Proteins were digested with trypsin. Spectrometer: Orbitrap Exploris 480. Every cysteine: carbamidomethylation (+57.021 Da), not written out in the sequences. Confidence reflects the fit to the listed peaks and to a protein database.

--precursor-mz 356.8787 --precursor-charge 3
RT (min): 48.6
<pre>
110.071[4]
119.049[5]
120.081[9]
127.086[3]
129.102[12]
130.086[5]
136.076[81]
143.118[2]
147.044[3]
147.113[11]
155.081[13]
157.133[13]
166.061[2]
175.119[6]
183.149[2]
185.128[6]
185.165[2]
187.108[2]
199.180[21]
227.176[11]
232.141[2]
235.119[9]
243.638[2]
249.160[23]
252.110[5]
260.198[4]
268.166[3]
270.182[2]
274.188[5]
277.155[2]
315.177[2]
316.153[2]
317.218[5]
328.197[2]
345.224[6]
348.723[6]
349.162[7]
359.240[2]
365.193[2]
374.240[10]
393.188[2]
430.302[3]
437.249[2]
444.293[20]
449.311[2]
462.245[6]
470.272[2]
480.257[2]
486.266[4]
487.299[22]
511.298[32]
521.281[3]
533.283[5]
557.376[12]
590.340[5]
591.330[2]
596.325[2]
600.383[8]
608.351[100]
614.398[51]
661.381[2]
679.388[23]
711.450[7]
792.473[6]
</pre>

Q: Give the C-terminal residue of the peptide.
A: Residue: lysine (K).

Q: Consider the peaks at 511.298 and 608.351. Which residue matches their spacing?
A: It works out to 97.053, which fits proline (P) (residue mass 97.053).

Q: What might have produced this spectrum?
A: YILAPHNLK - 0.99

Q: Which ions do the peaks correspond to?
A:
immonium H: 110.071
y1-H2O: 129.102
y1-NH3: 130.086
immonium Y: 136.076
y1: 147.113
internal LA-CO: 157.133
internal LA: 185.128
internal IL-CO: 199.180
internal IL: 227.176
internal PH: 235.119
a2: 249.160
internal HN: 252.110
y2: 260.198
b2: 277.155
internal PHN: 349.162
internal HNL: 365.193
y3: 374.240
internal PHNL: 462.245
y4: 511.298
y5-NH3: 591.330
y5: 608.351
y6: 679.388
y7: 792.473

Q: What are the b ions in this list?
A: b2.

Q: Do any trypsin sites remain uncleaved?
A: No missed cleavages.

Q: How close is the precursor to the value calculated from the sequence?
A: The computed m/z is 356.8782; the error is therefore +1.4 ppm.